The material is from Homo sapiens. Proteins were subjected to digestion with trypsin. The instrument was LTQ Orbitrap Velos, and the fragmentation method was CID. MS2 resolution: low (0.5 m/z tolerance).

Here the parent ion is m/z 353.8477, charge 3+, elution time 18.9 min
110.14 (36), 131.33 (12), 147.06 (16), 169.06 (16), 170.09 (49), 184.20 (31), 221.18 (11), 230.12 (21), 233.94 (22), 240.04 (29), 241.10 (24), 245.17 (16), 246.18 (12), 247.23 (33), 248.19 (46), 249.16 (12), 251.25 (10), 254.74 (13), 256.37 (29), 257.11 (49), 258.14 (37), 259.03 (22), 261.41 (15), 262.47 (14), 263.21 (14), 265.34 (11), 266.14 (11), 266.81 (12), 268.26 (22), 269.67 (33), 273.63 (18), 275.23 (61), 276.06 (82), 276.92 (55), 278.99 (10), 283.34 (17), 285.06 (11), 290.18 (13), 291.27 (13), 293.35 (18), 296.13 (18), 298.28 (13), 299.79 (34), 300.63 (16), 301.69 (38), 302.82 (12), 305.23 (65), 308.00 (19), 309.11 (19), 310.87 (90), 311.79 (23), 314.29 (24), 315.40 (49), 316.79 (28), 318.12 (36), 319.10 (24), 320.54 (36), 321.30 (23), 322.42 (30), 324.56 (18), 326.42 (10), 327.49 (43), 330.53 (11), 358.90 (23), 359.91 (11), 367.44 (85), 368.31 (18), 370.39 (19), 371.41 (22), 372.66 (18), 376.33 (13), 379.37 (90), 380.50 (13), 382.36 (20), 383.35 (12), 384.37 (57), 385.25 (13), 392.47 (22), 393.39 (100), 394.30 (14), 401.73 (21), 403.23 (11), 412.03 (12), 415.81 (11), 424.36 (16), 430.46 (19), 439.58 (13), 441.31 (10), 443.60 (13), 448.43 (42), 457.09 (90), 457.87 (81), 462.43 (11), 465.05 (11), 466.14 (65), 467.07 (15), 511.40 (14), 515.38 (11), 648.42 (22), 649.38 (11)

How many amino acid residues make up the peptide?
7 amino acid residues.

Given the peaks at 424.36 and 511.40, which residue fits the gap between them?
Observed difference: 87.04. Matching residue: serine (S). Residue mass: 87.03.

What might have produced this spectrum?
[TMT6plex]-HGSHHQQ 0.90

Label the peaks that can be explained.
110.14 immonium H, 147.06 y1, 184.20 b1++ or y4+++, 257.11 y2-H2O, 275.23 y2 or y4++, 393.39 b5++, 424.36 b2, 457.09 b6++, 511.40 b3, 648.42 b4, 649.38 b4 isotope

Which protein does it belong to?
Filaggrin (FLG, P20930), residues 2330 to 2336.

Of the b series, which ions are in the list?
b2, b3, b4, b5 and b6.

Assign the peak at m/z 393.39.
m/z 393.39 is b5++: the first 5 residues (HGSHH), charge 2+.